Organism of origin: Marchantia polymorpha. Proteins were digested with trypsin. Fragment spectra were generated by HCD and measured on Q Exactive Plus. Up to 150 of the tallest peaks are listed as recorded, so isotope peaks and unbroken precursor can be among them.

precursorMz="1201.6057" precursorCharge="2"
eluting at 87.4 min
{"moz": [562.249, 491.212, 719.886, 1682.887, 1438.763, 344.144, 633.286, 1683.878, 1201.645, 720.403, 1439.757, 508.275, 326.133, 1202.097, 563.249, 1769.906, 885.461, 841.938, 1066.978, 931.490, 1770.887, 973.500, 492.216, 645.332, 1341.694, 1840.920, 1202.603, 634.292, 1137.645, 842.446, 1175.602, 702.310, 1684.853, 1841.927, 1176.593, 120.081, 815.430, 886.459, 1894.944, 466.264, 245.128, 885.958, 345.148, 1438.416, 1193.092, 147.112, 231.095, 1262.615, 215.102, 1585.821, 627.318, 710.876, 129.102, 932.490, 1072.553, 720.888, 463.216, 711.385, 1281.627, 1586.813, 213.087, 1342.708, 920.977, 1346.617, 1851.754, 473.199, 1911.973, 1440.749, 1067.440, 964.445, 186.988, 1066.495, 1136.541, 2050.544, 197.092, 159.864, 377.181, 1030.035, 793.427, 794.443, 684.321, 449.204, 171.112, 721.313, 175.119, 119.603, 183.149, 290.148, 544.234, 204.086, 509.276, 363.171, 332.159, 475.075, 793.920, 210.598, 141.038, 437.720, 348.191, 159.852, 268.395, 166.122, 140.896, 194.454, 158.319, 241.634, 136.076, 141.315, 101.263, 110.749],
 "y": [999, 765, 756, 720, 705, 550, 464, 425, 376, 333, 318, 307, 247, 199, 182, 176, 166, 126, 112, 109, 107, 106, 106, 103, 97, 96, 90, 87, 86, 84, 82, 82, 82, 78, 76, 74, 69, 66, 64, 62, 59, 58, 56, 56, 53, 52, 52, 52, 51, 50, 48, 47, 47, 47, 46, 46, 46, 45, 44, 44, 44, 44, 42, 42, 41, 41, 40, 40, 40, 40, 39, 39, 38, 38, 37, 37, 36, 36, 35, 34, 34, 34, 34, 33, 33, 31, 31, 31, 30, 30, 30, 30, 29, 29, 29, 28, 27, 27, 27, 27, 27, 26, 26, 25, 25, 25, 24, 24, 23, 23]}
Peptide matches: {"[Acetyl]-ATEFAASPFPPTAVSAGLHPTYK": "99%"}
Modifications: acetylation on the N-terminus | Chemical formula: C112H164N26O33 | Calculated monoisotopic mass: 2401.1954 Da | Mass error: +0.6 ppm | Source protein: Cysteine synthase (AXG93_1200s1410, A0A176WJR5) | Residues: 2-24 | Observed mass: 2401.197 Da
Interpreted peaks: y1 = 147.112; y4 = 508.275; y5 = 645.332; y7 = 815.430; y9 = 973.500; y13 = 1341.694; y14 = 1438.763; y14^2+ = 719.886; y15 = 1585.821; y15^2+ = 793.427; y16 = 1682.887; y16^2+ = 841.938; y17 = 1769.906; y17^2+ = 885.461; y18^2+ = 920.977; y19 = 1911.973; y20^2+ = 1030.035; b2 = 215.102; b3 = 344.144; b4 = 491.212; b5 = 562.249; b6 = 633.286; b9 = 964.445; b19 = 1894.944; y1-H2O = 129.102; y5-H2O = 627.318; y14-H2O^2+ = 710.876; b2-H2O = 197.092; b3-H2O = 326.133; b4-H2O = 473.199; b5-H2O = 544.234; b7-H2O = 702.310; a4 = 463.216; precursor-NH3^2+ = 1193.092; AV internal = 171.112; TE-H2O internal = 213.087; TE internal = 231.095; PF internal = 245.128; FAA internal = 290.148; SPF internal = 332.159; FAAS internal = 377.181; TEFA internal = 449.204; PPTAV internal = 466.264; F immonium = 120.081; Y immonium = 136.076; b3 13C = 345.148; b4 13C = 492.216; y4 13C = 509.276; b5 13C = 563.249; b6 13C = 634.292; y14-H2O^2+ 13C = 711.385; y16^2+ 13C = 842.446; y17^2+ 13C = 885.958; y17^2+ 13C2 = 886.459; y13 13C = 1342.708; y14 13C = 1439.757; y14 13C2 = 1440.749; y15 13C = 1586.813; y16 13C = 1683.878